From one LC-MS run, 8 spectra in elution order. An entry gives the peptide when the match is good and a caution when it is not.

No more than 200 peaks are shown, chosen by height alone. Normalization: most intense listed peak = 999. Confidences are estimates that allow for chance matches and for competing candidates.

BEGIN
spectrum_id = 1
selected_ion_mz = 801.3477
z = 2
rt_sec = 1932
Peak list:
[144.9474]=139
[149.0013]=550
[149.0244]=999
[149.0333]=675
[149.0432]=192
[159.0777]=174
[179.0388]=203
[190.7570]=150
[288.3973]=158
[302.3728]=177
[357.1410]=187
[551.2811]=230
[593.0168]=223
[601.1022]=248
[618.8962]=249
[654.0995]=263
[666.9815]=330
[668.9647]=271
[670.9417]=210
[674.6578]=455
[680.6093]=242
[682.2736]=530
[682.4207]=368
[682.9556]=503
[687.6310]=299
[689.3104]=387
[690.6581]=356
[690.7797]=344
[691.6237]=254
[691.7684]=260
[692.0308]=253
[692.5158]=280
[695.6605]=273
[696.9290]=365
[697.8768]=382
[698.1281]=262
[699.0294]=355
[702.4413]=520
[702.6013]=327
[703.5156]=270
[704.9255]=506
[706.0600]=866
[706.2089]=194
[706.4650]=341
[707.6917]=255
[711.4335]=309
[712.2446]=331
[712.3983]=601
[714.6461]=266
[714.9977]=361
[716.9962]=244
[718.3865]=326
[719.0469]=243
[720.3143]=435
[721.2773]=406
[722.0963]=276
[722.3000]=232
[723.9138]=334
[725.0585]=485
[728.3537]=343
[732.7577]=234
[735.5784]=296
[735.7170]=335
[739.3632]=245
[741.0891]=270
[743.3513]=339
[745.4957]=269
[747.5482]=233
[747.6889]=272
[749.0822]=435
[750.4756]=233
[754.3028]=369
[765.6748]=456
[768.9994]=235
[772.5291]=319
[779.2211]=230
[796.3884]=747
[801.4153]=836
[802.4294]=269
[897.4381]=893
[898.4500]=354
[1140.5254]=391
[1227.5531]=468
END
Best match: TGSESS[+27.9949]QTGTSTTSSR
Match confidence: unlikely, 35%
Other contenders: n/a
Identified fragments: 159.0777 -> b2; 357.1410 -> b4-18; 551.2811 -> y5; 739.3632 -> y7; 796.3884 -> y8; 897.4381 -> y9; 1140.5254 -> y11; 1227.5531 -> y12

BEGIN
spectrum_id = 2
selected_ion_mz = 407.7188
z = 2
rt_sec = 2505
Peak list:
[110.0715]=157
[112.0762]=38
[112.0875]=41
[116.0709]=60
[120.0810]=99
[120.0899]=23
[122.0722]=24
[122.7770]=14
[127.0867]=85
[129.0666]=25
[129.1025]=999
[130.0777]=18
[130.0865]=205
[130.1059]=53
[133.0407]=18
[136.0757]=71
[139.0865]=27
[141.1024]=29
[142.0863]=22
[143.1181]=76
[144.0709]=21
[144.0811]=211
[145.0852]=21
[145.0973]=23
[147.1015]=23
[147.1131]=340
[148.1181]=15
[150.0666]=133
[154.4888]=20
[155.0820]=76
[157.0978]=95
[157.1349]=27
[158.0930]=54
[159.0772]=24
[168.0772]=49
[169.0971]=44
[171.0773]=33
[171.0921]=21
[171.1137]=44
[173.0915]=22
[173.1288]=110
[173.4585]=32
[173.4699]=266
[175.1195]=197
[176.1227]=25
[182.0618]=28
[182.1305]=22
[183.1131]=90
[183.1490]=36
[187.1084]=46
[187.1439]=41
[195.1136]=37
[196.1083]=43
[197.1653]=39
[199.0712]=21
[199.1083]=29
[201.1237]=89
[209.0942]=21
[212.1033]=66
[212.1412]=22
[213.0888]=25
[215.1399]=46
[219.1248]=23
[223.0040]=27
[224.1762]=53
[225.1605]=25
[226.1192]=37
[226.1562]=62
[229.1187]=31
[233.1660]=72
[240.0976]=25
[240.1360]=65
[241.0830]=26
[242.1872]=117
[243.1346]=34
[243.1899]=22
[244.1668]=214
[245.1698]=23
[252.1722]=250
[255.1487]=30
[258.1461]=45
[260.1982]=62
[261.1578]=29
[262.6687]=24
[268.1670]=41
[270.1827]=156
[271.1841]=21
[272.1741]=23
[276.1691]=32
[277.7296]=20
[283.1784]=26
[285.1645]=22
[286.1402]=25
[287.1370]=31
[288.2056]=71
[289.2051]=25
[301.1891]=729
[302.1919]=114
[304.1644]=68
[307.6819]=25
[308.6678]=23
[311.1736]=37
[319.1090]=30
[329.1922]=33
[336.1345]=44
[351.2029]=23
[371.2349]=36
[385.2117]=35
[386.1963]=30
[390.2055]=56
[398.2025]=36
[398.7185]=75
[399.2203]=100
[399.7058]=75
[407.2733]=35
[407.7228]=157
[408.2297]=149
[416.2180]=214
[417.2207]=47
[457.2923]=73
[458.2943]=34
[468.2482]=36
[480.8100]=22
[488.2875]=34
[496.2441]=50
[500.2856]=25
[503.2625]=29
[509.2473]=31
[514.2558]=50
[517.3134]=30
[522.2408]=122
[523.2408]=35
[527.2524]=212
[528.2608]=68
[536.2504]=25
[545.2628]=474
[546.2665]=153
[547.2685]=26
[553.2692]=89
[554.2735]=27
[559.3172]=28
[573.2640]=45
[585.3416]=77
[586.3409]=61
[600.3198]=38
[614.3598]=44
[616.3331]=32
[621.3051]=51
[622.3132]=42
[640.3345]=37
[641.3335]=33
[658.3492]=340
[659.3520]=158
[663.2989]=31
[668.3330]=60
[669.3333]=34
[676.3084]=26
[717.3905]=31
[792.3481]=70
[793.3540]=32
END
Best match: [+27.9949]-KLEDGPK
Match confidence: probable, 90%
Other contenders: n/a
Identified fragments: 127.0867 -> int. GP-28; 129.1025 -> a1; 130.0865 -> y1-17; 130.1059 -> a1 isotope; 147.1131 -> y1; 148.1181 -> y1 isotope; 155.0820 -> int. GP; 157.0978 -> b1; 215.1399 -> int. LE-28; 226.1562 -> y2-18; 242.1872 -> a2; 243.1346 -> int. LE; 243.1899 -> a2 isotope; 244.1668 -> y2; 245.1698 -> y2 isotope; 252.1722 -> b2-18; 270.1827 -> b2; 271.1841 -> b2 isotope; 283.1784 -> y3-18; 286.1402 -> b5^2; 301.1891 -> y3; 302.1919 -> y3 isotope; 371.2349 -> a3; 398.2025 -> y4-18; 398.7185 -> precursor-18^2; 399.2203 -> b3; 407.7228 -> precursor^2; 416.2180 -> y4; 417.2207 -> y4 isotope; 496.2441 -> b4-18; 514.2558 -> b4; 527.2524 -> y5-18; 528.2608 -> y5-18 isotope; 545.2628 -> y5; 546.2665 -> y5 isotope; 547.2685 -> y5 2nd isotope; 553.2692 -> b5-18; 554.2735 -> b5-18 isotope; 640.3345 -> y6-18; 658.3492 -> y6; 659.3520 -> y6 isotope; 668.3330 -> b6; 669.3333 -> b6 isotope

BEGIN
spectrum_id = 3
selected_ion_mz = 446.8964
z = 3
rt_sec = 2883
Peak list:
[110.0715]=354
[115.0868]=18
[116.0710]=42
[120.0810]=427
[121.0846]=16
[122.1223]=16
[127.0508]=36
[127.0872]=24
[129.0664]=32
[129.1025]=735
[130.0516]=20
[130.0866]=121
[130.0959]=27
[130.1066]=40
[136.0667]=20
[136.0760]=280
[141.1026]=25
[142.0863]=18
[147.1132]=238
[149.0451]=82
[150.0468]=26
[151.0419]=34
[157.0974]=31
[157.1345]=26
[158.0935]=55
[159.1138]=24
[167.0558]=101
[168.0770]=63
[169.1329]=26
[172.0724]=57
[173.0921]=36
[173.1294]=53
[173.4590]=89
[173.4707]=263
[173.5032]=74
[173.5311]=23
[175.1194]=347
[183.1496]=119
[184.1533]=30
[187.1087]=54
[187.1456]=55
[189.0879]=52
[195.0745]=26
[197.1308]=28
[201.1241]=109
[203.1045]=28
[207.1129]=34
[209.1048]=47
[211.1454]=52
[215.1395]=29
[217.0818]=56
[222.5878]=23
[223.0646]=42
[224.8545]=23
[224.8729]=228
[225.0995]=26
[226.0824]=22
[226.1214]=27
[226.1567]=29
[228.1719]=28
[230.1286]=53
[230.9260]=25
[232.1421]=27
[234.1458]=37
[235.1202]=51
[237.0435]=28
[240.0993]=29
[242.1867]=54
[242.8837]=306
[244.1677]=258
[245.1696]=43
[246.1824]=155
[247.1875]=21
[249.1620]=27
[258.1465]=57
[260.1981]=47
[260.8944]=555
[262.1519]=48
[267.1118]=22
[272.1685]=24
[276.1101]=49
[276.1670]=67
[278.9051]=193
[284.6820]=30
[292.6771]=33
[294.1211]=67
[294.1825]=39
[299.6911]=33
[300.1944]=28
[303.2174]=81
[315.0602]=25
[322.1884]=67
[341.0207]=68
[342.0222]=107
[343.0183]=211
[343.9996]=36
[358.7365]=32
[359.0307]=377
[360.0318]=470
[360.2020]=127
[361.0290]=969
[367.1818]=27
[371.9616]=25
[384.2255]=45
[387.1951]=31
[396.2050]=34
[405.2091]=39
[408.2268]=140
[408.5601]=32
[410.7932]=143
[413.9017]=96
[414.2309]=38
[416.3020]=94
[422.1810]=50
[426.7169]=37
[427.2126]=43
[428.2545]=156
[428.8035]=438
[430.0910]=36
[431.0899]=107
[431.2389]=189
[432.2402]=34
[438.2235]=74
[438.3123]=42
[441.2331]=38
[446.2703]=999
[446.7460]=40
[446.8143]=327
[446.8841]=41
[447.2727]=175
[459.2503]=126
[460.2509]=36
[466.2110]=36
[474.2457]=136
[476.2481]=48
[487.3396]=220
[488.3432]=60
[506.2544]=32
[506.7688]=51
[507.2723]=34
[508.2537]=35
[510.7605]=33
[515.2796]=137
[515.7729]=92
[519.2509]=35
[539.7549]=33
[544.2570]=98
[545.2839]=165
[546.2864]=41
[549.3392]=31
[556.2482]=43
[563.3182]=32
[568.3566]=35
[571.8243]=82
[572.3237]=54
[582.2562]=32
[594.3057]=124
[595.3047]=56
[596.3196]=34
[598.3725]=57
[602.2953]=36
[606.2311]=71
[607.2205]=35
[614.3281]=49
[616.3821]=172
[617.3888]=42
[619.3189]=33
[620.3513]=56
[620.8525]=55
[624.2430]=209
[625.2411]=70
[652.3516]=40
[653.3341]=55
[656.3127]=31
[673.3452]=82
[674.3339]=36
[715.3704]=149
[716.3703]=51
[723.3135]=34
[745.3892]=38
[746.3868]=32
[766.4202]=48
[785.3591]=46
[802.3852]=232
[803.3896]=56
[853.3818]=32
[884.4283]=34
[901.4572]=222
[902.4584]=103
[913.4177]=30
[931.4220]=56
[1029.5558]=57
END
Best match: [+27.9949]-QHQSDVEALKR
Match confidence: probable, 85%
Other contenders: n/a
Identified fragments: 110.0715 -> imm. H; 129.0664 -> a1; 158.0935 -> y1-17; 175.1194 -> y1; 244.1677 -> y4^2; 276.1101 -> b2-18; 294.1211 -> b2; 299.6911 -> y5-18^2; 303.2174 -> y2; 416.3020 -> y3; 422.1810 -> b3; 487.3396 -> y4; 488.3432 -> y4 isotope; 598.3725 -> y5-18; 606.2311 -> b5-18; 607.2205 -> b5-17; 616.3821 -> y5; 617.3888 -> y5 isotope; 624.2430 -> b5; 625.2411 -> b5 isotope; 723.3135 -> b6

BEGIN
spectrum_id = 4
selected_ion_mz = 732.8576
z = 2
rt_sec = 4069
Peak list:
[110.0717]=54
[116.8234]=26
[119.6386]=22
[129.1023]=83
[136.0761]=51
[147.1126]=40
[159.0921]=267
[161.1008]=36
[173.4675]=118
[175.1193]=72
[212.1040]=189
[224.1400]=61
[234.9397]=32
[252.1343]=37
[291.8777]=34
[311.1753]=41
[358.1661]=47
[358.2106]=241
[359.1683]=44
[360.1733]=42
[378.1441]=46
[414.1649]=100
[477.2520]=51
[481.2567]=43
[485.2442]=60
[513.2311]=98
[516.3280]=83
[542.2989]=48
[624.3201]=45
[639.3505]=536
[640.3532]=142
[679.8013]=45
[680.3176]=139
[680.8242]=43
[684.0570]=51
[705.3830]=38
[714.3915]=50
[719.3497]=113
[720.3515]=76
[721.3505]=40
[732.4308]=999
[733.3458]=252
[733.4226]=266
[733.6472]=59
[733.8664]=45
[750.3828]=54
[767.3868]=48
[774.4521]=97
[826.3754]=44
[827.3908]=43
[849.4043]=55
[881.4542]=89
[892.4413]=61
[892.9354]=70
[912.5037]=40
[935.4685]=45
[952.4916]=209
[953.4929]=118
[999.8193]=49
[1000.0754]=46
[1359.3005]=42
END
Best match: [+27.9949]-SSPNVANQPPSPGGK
Match confidence: likely, 75%
Other contenders: SS[+27.9949]PNVANQPPSPGGK (unlikely, 5%); S[+27.9949]SPNVANQPPSPGGK (unlikely, 5%)
These differ only in where the modification sits.
Identified fragments (top candidate): 129.1023 -> y1-18; 147.1126 -> y1; 212.1040 -> int. PGG; 311.1753 -> y7-18^2; 358.2106 -> y4; 414.1649 -> b4; 513.2311 -> b5; 542.2989 -> y6; 639.3505 -> y7; 640.3532 -> y7 isotope; 750.3828 -> y8-17; 826.3754 -> b8; 881.4542 -> y9; 935.4685 -> y10-17; 952.4916 -> y10; 953.4929 -> y10 isotope

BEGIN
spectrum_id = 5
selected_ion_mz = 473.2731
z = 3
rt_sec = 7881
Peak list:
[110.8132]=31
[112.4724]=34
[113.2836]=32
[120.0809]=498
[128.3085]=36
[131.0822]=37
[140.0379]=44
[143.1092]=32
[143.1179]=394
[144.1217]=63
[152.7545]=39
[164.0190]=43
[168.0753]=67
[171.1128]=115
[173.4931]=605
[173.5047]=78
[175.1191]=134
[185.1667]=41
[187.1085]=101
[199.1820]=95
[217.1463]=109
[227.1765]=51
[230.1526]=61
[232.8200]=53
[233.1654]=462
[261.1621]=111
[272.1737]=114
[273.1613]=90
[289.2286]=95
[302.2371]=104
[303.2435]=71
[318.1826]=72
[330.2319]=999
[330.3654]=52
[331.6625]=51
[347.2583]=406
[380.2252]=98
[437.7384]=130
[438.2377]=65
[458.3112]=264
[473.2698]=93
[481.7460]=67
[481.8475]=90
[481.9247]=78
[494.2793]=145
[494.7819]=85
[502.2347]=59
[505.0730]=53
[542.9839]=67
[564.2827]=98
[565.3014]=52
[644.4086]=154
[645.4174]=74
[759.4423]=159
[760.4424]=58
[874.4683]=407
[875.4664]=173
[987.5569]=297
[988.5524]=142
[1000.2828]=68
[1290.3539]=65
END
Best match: GLFIIDDK[+58.0055]GILR
Match confidence: likely, 75%
Other contenders: n/a
Identified fragments: 120.0809 -> imm. F; 143.1179 -> a2; 144.1217 -> a2 isotope; 171.1128 -> b2; 175.1191 -> y1; 318.1826 -> b3; 380.2252 -> y6^2; 437.7384 -> y7^2; 438.2377 -> y7^2 isotope; 458.3112 -> y4; 494.2793 -> y8^2; 494.7819 -> y8^2 isotope; 644.4086 -> y5; 645.4174 -> y5 isotope; 759.4423 -> y6; 760.4424 -> y6 isotope; 874.4683 -> y7; 875.4664 -> y7 isotope; 987.5569 -> y8; 988.5524 -> y8 isotope

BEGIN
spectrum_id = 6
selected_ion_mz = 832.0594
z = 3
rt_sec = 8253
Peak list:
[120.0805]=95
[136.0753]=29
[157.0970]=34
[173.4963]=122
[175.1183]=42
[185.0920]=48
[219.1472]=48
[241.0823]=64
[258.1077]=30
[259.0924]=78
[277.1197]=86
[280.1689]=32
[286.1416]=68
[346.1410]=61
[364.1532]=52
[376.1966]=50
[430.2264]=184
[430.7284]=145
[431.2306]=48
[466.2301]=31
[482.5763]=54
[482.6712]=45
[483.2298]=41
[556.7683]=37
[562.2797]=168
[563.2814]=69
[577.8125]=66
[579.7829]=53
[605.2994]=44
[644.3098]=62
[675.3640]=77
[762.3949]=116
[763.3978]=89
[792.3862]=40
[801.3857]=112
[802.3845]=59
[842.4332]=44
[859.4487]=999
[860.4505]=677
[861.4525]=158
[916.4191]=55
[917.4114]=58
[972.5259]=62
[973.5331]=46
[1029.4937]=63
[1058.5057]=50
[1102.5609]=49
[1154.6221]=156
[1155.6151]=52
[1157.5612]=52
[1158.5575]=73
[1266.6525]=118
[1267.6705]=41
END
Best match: no reliable match

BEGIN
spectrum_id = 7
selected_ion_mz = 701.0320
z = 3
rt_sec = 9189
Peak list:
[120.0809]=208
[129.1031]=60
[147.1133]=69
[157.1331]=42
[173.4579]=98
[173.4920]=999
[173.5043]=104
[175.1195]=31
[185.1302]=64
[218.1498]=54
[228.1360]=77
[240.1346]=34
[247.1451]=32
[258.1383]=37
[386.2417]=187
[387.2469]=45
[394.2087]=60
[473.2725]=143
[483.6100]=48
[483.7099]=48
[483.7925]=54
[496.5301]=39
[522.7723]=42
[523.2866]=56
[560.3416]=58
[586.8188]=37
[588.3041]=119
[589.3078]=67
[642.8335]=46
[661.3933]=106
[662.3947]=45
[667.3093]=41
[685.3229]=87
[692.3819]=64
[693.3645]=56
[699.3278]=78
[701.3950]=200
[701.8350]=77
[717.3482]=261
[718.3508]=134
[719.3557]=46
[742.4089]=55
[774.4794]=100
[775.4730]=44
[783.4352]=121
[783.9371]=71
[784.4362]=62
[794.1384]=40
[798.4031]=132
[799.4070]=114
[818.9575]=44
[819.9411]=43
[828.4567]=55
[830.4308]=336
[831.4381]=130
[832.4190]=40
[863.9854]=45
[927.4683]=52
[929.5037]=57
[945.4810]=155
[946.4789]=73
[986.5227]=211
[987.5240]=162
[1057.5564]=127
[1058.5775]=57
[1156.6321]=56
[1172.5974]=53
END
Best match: LAGGN[+0.9840]DVGIFVAGVLEDSPAAK
Match confidence: probable, 90%
Other contenders: n/a
Identified fragments: 120.0809 -> imm. F; 129.1031 -> y1-18; 147.1133 -> y1; 157.1331 -> a2; 185.1302 -> b2; 218.1498 -> y2; 228.1360 -> y5-18^2; 240.1346 -> int. PAA; 247.1451 -> int. FV; 386.2417 -> y4; 387.2469 -> y4 isotope; 473.2725 -> y5; 588.3041 -> y6; 589.3078 -> y6 isotope; 667.3093 -> b8-18; 685.3229 -> b8; 699.3278 -> y7-18; 717.3482 -> y7; 718.3508 -> y7 isotope; 719.3557 -> y7 2nd isotope; 798.4031 -> b9; 799.4070 -> b9 isotope; 830.4308 -> y8; 831.4381 -> y8 isotope; 927.4683 -> b10-18; 929.5037 -> y9; 945.4810 -> b10; 946.4789 -> b10 isotope; 986.5227 -> y10; 987.5240 -> y10 isotope; 1057.5564 -> y11; 1156.6321 -> y12; 1172.5974 -> b13

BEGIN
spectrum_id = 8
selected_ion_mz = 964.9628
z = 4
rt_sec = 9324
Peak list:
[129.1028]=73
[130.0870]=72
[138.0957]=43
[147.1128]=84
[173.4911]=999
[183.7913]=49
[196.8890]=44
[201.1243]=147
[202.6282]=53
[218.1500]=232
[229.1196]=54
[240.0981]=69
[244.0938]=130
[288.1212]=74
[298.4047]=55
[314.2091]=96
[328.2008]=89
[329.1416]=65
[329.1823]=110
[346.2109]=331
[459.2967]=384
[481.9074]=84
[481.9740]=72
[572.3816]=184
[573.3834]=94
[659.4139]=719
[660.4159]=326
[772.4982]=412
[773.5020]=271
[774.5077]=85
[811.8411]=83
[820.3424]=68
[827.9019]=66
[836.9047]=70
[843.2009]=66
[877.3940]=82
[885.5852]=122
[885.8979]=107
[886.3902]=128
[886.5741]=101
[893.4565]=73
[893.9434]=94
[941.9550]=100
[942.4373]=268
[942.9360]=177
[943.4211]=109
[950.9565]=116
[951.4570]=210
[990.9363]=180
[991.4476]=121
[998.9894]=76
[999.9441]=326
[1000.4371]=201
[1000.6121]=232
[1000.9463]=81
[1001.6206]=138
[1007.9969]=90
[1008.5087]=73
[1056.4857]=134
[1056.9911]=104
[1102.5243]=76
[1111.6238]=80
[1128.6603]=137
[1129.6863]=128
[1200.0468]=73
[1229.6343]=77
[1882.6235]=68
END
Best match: ENKDRLS[+79.9663]DSTTGADSLLDISSEADQQDLLSLLQAK
Match confidence: unlikely, 30%
Other contenders: ENKDRLSDS[+79.9663]TTGADSLLDISSEADQQDLLSLLQAK (unlikely, 25%); ENKDRLSDSTTGADS[+79.9663]LLDISSEADQQDLLSLLQAK (unlikely, 15%); ENKDRLSDST[+79.9663]TGADSLLDISSEADQQDLLSLLQAK (unlikely, 5%)
These differ only in where the modification sits.
Identified fragments (top candidate): 129.1028 -> y1-18; 130.0870 -> y1-17; 147.1128 -> y1; 201.1243 -> y2-17; 218.1500 -> y2; 229.1196 -> int. LD; 244.0938 -> b2; 288.1212 -> int. SEA; 314.2091 -> int. SLL; 328.2008 -> y3-18; 329.1823 -> y3-17; 346.2109 -> y3; 459.2967 -> y4; 572.3816 -> y5; 573.3834 -> y5 isotope; 659.4139 -> y6; 660.4159 -> y6 isotope; 772.4982 -> y7; 773.5020 -> y7 isotope; 774.5077 -> y7 2nd isotope; 820.3424 -> b15-18^2; 836.9047 -> b16-98^2; 885.5852 -> y8; 942.4373 -> b17^2; 942.9360 -> b17^2 isotope; 950.9565 -> b18-98^2; 951.4570 -> b18-98^2 isotope; 990.9363 -> b18-18^2; 999.9441 -> b18^2; 1000.4371 -> b18^2 isotope; 1000.6121 -> y9; 1000.9463 -> b18^2 2nd isotope; 1001.6206 -> y9 isotope; 1056.4857 -> b19^2; 1056.9911 -> b19^2 isotope

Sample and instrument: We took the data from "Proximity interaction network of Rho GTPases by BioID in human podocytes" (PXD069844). The sample was sourced from Homo sapiens. Sample conditions: material: immortalized podocytes, streptavidin pulldown; treatment: BioID bait Rac1; genotype: wild type. Protease for the digest: trypsin. Measurements were performed with Orbitrap Fusion as the instrument.